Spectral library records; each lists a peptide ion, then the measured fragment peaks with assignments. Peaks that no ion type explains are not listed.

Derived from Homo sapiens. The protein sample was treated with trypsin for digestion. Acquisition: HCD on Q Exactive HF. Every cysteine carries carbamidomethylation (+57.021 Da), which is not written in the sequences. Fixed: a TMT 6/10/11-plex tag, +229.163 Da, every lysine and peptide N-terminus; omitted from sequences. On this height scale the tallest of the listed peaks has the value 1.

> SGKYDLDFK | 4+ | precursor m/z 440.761
120.081 -> 0.669 (imm. F); 136.076 -> 0.233 (imm. Y); 201.123 -> 0.052 (int(DL-CO)); 229.118 -> 0.030 (int(DL)); 230.170 -> 0.427 (tag ion); 262.176 -> 0.031 (y2^2)
279.098 -> 0.026 (int(YD)); 317.202 -> 0.044 (b1); 359.249 -> 0.018 (y1-NH3); 366.244 -> 0.409 (b3^2); 374.223 -> 0.028 (b2); 376.276 -> 0.836 (y1)
447.776 -> 0.133 (b4^2); 505.289 -> 1.000 (b5^2); 523.344 -> 0.388 (y2); 561.831 -> 0.022 (b6^2); 619.345 -> 0.092 (b7^2); 620.362 -> 0.074 (y3-H2O)
638.371 -> 0.119 (y3); 693.376 -> 0.021 (int(GKYD))
Confidence: high

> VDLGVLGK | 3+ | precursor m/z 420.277
171.113 -> 0.011 (int(LG)); 230.170 -> 0.347 (tag ion); 301.244 -> 0.083 (a1); 329.238 -> 0.115 (b1); 376.276 -> 0.131 (y1); 433.297 -> 1.000 (y2)
444.265 -> 0.651 (b2); 529.355 -> 0.057 (a3); 546.382 -> 0.234 (y3); 557.350 -> 0.266 (b3); 586.377 -> 0.044 (a4); 614.371 -> 0.996 (b4)
685.445 -> 0.183 (y5-NH3); 713.439 -> 0.139 (b5)
Confidence: high

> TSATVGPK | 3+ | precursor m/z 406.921
155.082 -> 0.058 (int(GP)); 230.170 -> 0.615 (tag ion); 237.168 -> 0.298 (y2^2); 303.223 -> 0.057 (a1); 331.218 -> 0.157 (b1); 359.249 -> 0.029 (y1-NH3)
376.276 -> 1.000 (y1); 390.255 -> 0.066 (a2); 400.239 -> 0.069 (b2-H2O); 418.250 -> 0.347 (b2); 461.292 -> 0.207 (a3); 471.277 -> 0.059 (b3-H2O)
473.329 -> 0.388 (y2); 489.287 -> 0.534 (b3); 530.350 -> 0.302 (y3); 562.340 -> 0.162 (a4); 572.325 -> 0.398 (b4-H2O); 590.335 -> 0.458 (b4)
629.418 -> 0.019 (y4); 661.408 -> 0.024 (a5); 689.402 -> 0.021 (b5)
Confidence: high

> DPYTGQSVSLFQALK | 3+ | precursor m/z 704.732
120.081 -> 0.742 (imm. F); 136.076 -> 0.182 (imm. Y); 159.077 -> 0.054 (int(TG)); 159.113 -> 0.159 (int(SV-CO)); 169.097 -> 0.058 (int(SV-H2O)); 173.129 -> 0.116 (int(SL-CO))
186.087 -> 0.112 (int(GQ)); 187.108 -> 0.072 (int(SV)); 200.103 -> 0.051 (int(QA)); 201.123 -> 0.069 (int(SL)); 230.170 -> 0.599 (tag ion); 256.129 -> 0.197 (int(SVS-H2O))
274.140 -> 0.063 (int(SVS)); 276.134 -> 0.203 (int(FQ)); 287.135 -> 0.079 (int(TGQ)); 345.197 -> 0.664 (b1); 347.171 -> 0.071 (int(FQA)); 376.276 -> 1.000 (y1)
442.250 -> 0.126 (b2); 489.360 -> 0.784 (y2); 560.397 -> 0.753 (y3); 577.319 -> 0.164 (a3); 605.314 -> 0.666 (b3); 670.446 -> 0.060 (y4-H2O)
671.428 -> 0.187 (y4-NH3); 678.367 -> 0.074 (a4); 688.351 -> 0.156 (b4-H2O); 688.456 -> 0.337 (y4); 706.361 -> 0.499 (b4); 745.372 -> 0.066 (b5-H2O)
763.383 -> 0.358 (b5); 835.524 -> 0.247 (y5); 863.447 -> 0.142 (a6); 891.441 -> 0.453 (b6); 950.479 -> 0.055 (a7); 960.463 -> 0.326 (b7-H2O)
978.474 -> 0.262 (b7); 1035.640 -> 0.090 (y7); 1077.541 -> 0.061 (b8); 1146.564 -> 0.286 (b9-H2O); 1164.574 -> 0.114 (b9)
Confidence: high

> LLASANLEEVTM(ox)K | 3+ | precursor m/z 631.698
183.113 -> 0.071 (int(VT-H2O)); 185.127 -> 0.053 (int(LA)); 186.087 -> 0.060 (int(AN)); 201.123 -> 0.089 (int(VT)); 215.139 -> 0.056 (int(LE-CO)); 230.170 -> 0.547 (tag ion)
241.082 -> 0.066 (int(EE-H2O)); 243.134 -> 0.070 (int(LE)); 259.092 -> 0.062 (int(EE)); 273.119 -> 0.040 (int(SAN)); 280.684 -> 0.053 (y3-CH4SO^2); 312.683 -> 0.078 (y3^2)
315.259 -> 0.077 (a1); 343.253 -> 0.218 (b1); 376.276 -> 0.617 (y1); 456.338 -> 0.331 (b2); 459.313 -> 0.377 (y2-CH4SO); 523.311 -> 0.141 (y2)
527.376 -> 0.397 (b3); 560.361 -> 0.567 (y3-CH4SO); 586.413 -> 0.048 (a4); 596.397 -> 0.257 (b4-H2O); 614.408 -> 0.502 (b4); 624.359 -> 0.215 (y3)
657.449 -> 0.055 (a5); 659.429 -> 0.196 (y4-CH4SO); 667.434 -> 0.120 (b5-H2O); 685.445 -> 0.447 (b5); 723.427 -> 0.051 (y4); 771.493 -> 0.107 (a6)
788.472 -> 0.131 (y5-CH4SO); 799.488 -> 1.000 (b6); 884.577 -> 0.040 (a7); 912.571 -> 0.126 (b7); 917.513 -> 0.051 (y6-CH4SO); 1041.615 -> 0.078 (b8)
1170.657 -> 0.047 (b9)
Confidence: high

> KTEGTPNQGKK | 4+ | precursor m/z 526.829
230.170 -> 1.000 (tag ion); 294.218 -> 0.060 (b1^2); 376.276 -> 0.320 (y1); 395.782 -> 0.058 (y3^2); 409.263 -> 0.156 (b3^2); 437.774 -> 0.160 (b4^2)
459.810 -> 0.064 (y4^2); 479.292 -> 0.055 (b5-H2O^2); 488.298 -> 0.208 (b5^2); 516.832 -> 0.086 (y5^2); 565.359 -> 0.298 (y6^2); 587.429 -> 0.057 (b1)
593.845 -> 0.085 (b7^2); 759.437 -> 0.069 (y10^2); 790.556 -> 0.072 (y3); 817.519 -> 0.054 (b3); 874.544 -> 0.073 (b4); 947.594 -> 0.156 (a5)
975.589 -> 0.172 (b5); 1129.711 -> 0.079 (y6)
Confidence: high